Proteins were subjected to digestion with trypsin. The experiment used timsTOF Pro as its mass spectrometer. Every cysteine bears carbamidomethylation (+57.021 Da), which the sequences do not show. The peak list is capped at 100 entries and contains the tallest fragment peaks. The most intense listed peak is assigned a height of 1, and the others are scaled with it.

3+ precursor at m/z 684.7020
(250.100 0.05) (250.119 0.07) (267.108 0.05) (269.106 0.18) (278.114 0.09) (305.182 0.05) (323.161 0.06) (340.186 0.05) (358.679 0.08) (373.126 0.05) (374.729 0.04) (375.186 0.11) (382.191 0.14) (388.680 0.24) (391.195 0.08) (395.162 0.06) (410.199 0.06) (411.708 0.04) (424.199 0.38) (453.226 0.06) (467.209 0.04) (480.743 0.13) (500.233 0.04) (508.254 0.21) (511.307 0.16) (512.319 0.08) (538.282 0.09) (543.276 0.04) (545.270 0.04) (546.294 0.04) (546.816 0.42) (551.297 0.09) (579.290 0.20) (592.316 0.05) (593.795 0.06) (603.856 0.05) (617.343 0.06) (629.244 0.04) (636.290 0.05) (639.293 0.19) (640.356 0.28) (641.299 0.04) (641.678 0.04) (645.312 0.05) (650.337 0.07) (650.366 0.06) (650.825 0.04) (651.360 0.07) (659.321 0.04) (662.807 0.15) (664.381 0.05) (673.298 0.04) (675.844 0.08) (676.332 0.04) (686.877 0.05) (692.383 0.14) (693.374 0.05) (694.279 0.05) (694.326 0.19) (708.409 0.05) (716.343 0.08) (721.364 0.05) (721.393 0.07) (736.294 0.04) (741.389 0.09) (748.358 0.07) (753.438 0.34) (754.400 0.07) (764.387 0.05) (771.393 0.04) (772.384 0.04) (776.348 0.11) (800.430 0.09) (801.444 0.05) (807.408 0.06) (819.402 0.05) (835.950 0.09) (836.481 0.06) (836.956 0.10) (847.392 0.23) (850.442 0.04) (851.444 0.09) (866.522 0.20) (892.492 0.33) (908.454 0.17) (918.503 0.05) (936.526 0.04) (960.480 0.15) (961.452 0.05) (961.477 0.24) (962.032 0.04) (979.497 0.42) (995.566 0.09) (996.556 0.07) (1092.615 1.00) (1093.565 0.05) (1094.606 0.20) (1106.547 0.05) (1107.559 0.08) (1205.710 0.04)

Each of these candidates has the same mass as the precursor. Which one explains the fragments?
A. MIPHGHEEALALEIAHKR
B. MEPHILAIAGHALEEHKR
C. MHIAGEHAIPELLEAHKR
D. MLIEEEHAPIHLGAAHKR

C, sequence MHIAGEHAIPELLEAHKR.

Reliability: confident
What each peak is: internal EH (267.108); b2 (269.106); internal IPE (340.186); b3 (382.191); b7++ (388.680); b8++ (424.199); b4 (453.226); b9++ (480.743); y4 (511.307); y9++ (546.816); b11++ (593.795); b6 (639.293); y5 (640.356); b12++ (650.337); a7 (748.358); y6 (753.438); b14++ (771.393); b7 (776.348); y14++ (800.430); y15++ (835.950); b8 (847.392); y7 (866.522); y16++ (892.492); b9 (960.480); y8 (995.566); y9 (1092.615); y10 (1205.710)